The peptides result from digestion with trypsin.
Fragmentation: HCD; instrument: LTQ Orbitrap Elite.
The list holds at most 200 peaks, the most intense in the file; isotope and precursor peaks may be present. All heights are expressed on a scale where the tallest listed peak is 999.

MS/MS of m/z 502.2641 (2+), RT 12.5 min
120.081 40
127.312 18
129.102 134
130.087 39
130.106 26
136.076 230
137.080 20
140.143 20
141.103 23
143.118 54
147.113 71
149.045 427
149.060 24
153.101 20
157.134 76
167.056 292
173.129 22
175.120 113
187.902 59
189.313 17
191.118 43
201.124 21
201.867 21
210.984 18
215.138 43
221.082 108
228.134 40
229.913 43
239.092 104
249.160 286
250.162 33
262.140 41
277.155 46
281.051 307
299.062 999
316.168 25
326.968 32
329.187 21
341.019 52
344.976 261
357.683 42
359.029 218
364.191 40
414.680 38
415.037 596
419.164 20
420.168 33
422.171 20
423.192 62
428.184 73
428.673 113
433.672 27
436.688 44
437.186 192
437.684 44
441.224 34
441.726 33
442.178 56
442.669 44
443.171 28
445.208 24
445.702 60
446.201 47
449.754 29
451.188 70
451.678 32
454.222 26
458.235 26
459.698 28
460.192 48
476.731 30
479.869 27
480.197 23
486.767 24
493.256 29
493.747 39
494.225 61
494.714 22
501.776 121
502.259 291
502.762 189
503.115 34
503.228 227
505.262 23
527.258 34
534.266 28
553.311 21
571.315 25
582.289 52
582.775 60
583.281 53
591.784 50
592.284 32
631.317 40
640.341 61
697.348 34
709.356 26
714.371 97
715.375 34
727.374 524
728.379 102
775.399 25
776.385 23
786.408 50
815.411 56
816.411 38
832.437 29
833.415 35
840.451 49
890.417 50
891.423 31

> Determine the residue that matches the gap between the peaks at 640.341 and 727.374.
For a gap of 87.033, the match is serine (S), with residue mass 87.032.

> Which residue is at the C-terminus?
Arginine [R].

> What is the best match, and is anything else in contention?
YISSSYKR
ID confidence: 95%

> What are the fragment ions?
immonium Y (136.08), immonium Y 13C (137.08), y1 (175.12), a2 (249.16), a2 13C (250.16), b2 (277.16), b3 (364.19), precursor-H2O 2+ (493.26), precursor-NH3 2+ (493.75), y4 (553.31), y5 (640.34), y6-H2O (709.36), y6 (727.37), y6 13C (728.38), y7 (840.45)

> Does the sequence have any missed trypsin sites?
The peptide has 1, after K7.